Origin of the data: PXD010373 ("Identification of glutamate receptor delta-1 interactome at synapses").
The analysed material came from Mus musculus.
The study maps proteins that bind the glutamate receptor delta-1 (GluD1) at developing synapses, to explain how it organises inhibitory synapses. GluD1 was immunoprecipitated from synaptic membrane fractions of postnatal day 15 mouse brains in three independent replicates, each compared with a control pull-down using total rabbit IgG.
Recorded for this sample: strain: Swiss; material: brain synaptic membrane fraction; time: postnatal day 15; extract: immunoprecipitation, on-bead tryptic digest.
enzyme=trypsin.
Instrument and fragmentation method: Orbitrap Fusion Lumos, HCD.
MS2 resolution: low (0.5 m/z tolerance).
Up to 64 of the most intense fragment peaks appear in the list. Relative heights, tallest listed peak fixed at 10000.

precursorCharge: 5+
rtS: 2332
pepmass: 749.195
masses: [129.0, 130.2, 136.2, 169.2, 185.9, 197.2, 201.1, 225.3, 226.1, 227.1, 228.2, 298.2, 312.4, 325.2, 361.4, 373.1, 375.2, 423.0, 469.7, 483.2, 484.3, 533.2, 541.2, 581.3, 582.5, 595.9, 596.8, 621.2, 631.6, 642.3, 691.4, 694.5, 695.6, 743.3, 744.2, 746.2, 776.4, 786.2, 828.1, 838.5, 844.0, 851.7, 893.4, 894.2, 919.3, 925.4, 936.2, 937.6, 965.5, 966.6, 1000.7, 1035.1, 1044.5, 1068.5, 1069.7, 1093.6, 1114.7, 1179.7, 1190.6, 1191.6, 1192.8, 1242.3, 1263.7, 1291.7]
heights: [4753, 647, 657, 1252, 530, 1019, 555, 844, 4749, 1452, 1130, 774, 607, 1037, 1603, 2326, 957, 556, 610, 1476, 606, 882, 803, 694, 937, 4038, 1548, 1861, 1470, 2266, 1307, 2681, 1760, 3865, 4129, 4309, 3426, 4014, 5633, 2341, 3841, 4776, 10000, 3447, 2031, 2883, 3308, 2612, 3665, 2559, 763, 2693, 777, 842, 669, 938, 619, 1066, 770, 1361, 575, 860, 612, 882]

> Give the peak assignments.
375.2 y3+ +LSR; 965.5 y8+; 483.2 y8++; 1093.6 y9+ +K; 1190.6 y10+ +P; 595.9 y10++; 1044.5 y19++; 828.1 y23+++; 893.4 y25+++ +PV; 936.2 y26+++ +K; 373.1 b3+ +RTD; 541.2 b5+ +PA; 642.3 b6+ +T; 838.5 b8+ +PV; 937.6 b9+ +V; 533.2 b10++ +K; 631.6 b12++ +PV; 743.3 b22+++; 786.2 b23+++ +E; 851.7 b25+++ +PV; 1035.1 y19-H2O++; 129.0 a1+; 136.2 Imm-Y; 966.6 y8+ iso1

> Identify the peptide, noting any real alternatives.
RTDPATPVVKPVPEAPKGGEAEEPVPKPYSQDLSR [very high]

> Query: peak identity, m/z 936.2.
The peak at m/z 936.2 is assigned to y26+++, which represents the last 26 residues (KPVPEAPKGGEAEEPVPKPYSQDLSR), charge 3+.